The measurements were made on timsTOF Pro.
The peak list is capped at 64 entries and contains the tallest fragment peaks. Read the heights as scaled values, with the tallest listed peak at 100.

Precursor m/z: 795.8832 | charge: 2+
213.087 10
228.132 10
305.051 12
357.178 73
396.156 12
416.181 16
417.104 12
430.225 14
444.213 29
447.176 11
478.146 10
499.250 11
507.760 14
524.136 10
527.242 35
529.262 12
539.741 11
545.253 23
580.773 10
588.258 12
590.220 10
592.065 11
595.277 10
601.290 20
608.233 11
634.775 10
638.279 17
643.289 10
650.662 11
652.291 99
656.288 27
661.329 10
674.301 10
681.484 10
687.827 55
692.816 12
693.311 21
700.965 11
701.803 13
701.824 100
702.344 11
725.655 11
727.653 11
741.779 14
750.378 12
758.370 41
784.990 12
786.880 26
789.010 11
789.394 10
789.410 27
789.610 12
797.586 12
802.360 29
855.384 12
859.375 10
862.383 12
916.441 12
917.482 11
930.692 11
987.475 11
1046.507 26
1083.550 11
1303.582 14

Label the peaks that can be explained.
789.41,y_9
917.48,y_10 +Q
1046.51,y_11 +E
228.13,b_2 +NL
357.18,b_3 +E
444.21,b_4 +S
545.25,b_5 +T
674.30,b_6 +E
802.36,b_7 +Q
859.38,b_8 +G
987.48,b_9 +K
1303.58,b_13
652.29,b_13^2
701.82,b_14^2 +V
758.37,b_15^2 +L
529.26,y_6-18
527.24,b_5-18
656.29,b_6-18
643.29,b_13-18^2
692.82,b_14-18^2
693.31,b_14-17^2
786.88,p-18^2
416.18,int. TEQG
447.18,int. ESTE

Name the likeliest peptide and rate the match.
{"NLESTEQGKGGSDVLG": 0.99}

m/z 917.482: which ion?
The signal at m/z 917.482 is annotated y_10: the last 10 residues (QGKGGSDVLG), charge 1+.

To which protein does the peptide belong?
Seed biotin-containing protein SBP65 (LOC101504303, A0A1S2XET4, Cicer arietinum), residues 559 to 574.